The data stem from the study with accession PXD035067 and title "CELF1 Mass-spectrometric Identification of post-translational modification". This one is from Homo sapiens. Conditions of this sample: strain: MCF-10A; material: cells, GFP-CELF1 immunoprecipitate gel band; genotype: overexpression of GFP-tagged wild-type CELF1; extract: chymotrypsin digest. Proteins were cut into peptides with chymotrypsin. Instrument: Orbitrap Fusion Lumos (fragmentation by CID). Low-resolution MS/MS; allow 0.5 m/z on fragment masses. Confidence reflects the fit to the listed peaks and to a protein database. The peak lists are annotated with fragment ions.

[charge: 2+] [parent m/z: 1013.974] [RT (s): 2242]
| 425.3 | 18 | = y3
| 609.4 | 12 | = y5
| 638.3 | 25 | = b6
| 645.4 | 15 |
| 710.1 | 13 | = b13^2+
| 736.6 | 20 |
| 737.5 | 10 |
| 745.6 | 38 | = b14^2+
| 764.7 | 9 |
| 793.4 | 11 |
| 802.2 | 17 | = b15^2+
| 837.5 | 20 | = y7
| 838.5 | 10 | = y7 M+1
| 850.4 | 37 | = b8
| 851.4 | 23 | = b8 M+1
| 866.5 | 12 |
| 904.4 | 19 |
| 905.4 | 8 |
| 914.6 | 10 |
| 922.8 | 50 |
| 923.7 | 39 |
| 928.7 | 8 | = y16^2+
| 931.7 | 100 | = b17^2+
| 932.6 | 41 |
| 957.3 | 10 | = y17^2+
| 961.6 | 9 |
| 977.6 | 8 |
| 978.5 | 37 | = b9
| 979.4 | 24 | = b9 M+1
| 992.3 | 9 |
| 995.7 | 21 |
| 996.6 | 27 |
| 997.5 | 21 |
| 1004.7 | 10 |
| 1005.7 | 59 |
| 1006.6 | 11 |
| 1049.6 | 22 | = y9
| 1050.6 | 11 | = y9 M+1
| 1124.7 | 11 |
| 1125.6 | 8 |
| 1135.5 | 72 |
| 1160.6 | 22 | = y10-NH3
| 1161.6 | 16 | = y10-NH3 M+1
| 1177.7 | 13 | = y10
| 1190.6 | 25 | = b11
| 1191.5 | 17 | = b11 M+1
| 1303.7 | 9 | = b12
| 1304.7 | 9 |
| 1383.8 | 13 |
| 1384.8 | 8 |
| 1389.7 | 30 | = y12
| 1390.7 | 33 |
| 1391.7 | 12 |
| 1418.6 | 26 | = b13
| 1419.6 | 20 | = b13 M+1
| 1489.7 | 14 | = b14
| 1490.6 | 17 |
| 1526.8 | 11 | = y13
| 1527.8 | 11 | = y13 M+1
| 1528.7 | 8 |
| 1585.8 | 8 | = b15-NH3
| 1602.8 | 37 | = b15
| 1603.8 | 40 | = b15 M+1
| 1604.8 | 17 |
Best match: NGTLDHPDQPDLDAIKMF
Assignment confidence: high
PTMs: none | Molecular formula: C88H135N23O30S | Bonds covered: 12 of 17 | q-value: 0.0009 | Protein: CUGBP Elav-like family member 1 (CELF1, Q92879) | Protein positions: 2-19 | Observed mass: 2025.933 Da | Order taken from the database: T3-D5, P7-D8, P10-D11, K16-M17